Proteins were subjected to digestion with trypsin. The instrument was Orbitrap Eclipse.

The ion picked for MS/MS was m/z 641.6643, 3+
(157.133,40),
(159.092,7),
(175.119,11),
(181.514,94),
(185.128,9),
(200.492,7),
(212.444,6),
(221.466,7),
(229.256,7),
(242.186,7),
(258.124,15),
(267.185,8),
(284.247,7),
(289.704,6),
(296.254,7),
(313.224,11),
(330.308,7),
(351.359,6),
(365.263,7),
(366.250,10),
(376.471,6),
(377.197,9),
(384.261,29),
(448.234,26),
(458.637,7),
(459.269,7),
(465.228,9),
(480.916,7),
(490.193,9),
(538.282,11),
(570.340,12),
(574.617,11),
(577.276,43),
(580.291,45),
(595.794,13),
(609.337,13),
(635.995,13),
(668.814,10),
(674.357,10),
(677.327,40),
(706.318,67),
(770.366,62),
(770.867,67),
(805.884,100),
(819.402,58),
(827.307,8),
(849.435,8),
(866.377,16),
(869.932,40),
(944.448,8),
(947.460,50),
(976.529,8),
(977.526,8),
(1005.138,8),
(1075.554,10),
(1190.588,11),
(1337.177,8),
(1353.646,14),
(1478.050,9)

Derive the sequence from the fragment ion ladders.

Precursor m/z = 641.6643, charge = 3+, neutral mass = 1921.971 Da.

y series from the C-terminal end, starting value H2O + H+ (19.018):
y1 175.119: +156.101 = R
y3 377.197: +202.078 = a gap that fits A + M, or D + S, or T + T (order open)
y4 448.234: +71.037 = A
y5 577.276: +129.042 = E
y6 706.318: +129.042 = E
y7 819.402: +113.084 = L/I
y8 947.460: +128.058 = Q
y9 1075.554: +128.094 = K
y10 1190.588: +115.034 = D
y11 1353.646: +163.058 = Y
The gap from the last y ion to the whole peptide (MH+) is 569.33, which corresponds to residues left unassigned

The b ladder begins at 1.007 (a proton) and is read from the N-terminus:
b2 185.128: +184.121 = a gap that fits A + L/I (order open)
b3 313.224: +128.096 = K
b4 384.261: +71.037 = A
b5 570.340: +186.079 = W
b? 976.529: +406.189 = residues left unassigned

Putting the steps together: <gap 184.121>KAWYDKQLEEA<gap 202.078>R. This is not a full sequence. L = Leu or Ile.

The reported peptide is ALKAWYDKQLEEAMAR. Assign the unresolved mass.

AL accounts for the 184.121 gap (calc. 184.121).
MA accounts for the 202.078 gap (calc. 202.078).
Peptide mass: 1921.972 Da (calculated).

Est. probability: 99%
Fragment ions: {"y1": 175.119, "y3": 377.197, "y4": 448.234, "y5": 577.276, "y6": 706.318, "y7": 819.402, "y8": 947.460, "y9": 1075.554, "y9(2+)": 538.282, "y10": 1190.588, "y10(2+)": 595.794, "y11": 1353.646, "y11(2+)": 677.327, "y12(2+)": 770.366, "y13(2+)": 805.884, "y14(2+)": 869.932, "y14(3+)": 580.291, "b2": 185.128, "b3": 313.224, "b4": 384.261, "b5": 570.340, "b8": 976.529, "b10(2+)": 609.337, "y8-H2O(2+)": 465.228, "y11-NH3(2+)": 668.814, "b4-H2O": 366.250, "a2": 157.133, "parent-NH3(3+)": 635.995, "int LK": 242.186, "int AW": 258.124, "imm W": 159.092, "y12(2+) M+1": 770.867, "b8 M+1": 977.526}